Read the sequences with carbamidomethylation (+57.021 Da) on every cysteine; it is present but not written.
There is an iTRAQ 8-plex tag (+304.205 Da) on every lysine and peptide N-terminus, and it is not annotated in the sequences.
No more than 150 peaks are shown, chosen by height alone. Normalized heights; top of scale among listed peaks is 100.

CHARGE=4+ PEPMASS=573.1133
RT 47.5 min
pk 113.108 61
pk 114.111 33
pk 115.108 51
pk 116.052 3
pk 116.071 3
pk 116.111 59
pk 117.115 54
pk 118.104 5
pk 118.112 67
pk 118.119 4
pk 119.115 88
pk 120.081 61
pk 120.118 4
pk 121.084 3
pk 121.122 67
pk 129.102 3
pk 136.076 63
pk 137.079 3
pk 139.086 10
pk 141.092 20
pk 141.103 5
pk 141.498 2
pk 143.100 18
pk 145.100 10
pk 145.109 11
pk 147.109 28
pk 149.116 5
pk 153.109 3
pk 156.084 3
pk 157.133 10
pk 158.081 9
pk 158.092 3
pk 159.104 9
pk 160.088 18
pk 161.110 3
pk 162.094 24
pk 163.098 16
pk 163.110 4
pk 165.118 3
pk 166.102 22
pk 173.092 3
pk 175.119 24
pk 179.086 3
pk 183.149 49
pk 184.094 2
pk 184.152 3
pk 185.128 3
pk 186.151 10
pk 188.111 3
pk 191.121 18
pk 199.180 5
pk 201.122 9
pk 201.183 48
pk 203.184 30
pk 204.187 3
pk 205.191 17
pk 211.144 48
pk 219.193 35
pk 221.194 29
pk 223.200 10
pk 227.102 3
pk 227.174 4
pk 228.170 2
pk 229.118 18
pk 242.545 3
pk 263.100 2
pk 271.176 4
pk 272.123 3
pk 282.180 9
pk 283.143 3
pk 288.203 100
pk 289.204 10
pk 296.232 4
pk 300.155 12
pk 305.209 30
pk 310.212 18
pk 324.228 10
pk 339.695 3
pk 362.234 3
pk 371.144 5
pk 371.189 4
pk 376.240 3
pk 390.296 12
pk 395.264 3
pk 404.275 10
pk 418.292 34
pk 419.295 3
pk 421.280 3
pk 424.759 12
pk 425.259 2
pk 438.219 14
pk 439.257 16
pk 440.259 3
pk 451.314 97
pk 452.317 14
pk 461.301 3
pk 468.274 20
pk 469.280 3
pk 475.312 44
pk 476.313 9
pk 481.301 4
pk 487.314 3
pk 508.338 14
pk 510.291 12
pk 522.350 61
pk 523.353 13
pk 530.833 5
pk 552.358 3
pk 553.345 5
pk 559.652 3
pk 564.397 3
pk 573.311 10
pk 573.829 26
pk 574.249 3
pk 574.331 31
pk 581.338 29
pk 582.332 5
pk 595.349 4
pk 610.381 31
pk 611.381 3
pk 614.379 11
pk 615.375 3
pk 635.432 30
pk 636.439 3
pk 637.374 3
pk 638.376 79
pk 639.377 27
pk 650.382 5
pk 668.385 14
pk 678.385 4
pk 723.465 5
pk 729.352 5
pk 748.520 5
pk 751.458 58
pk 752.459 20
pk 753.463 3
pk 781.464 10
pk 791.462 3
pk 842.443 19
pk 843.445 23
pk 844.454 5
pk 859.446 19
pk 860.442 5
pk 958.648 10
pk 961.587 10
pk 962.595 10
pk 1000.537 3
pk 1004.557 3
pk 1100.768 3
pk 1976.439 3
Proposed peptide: LGYIPIVEAAPLIIAK
Probability: 0.99
Other candidates: none found
Mods: only the fixed ones; Monoisotopic mass: 2288.4333 Da; Mass error: -4.0 ppm; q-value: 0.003; Organism: Microcystis aeruginosa; Neutral mass: 2288.424 Da; Stretches of unproven order: P5-I6, V7-A10, P11-L12
Labelled peaks: 113.108 tag reporter | 114.111 tag reporter | 115.108 tag reporter | 116.111 tag reporter | 117.115 tag reporter | 118.104 tag reporter | 118.112 tag reporter | 118.119 tag reporter | 119.115 tag reporter | 120.118 tag reporter | 121.122 tag reporter | 136.076 immonium Y | 137.079 immonium Y iso1 | 272.123 int(EAA) | 282.180 int(APL) | 305.209 whole tag | 310.212 int(PIV) | 371.189 int(VEAA) | 390.296 a1 | 395.264 int(APLI) | 418.292 b1 | 419.295 b1 iso1 | 451.314 y1 | 452.317 y1 iso1 | 475.312 b2 | 476.313 b2 iso1 | 510.291 int(PIVEA) | 522.350 y2 | 523.353 y2 iso1 | 610.381 a3 | 611.381 a3 iso1 | 635.432 y3 | 636.439 y3 iso1 | 638.376 b3 | 639.377 b3 iso1 | 723.465 a4 | 748.520 y4 | 751.458 b4 | 752.459 b4 iso1 | 753.463 b4 iso2 | 958.648 y6 | 961.587 b6 | 962.595 b6 iso1

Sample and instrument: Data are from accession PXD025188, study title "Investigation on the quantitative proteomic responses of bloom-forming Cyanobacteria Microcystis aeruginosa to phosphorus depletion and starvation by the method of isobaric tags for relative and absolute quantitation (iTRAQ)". Sample from Microcystis aeruginosa. Cells ground in liquid nitrogen, TCA/acetone precipitation, SDT lysis, FASP trypsin digestion, 8-plex iTRAQ labelling, pooled, SCX fractionation into 15 fractions, C18 nanoLC-MS/MS (60 min) on Q Exactive, positive mode, top-10 HCD. Recorded for this sample: strain: FACHB-905; material: cells; medium: BG-11 with varied phosphorus; time: 7 days; mixed conditions: phosphorus 5.4 mg/L (2 replicates), 0.054 mg/L (3 replicates), 0 mg/L (3 replicates); fraction: SCX fraction 6. Proteolysis: trypsin. Data were collected with HCD fragmentation on Q Exactive HF.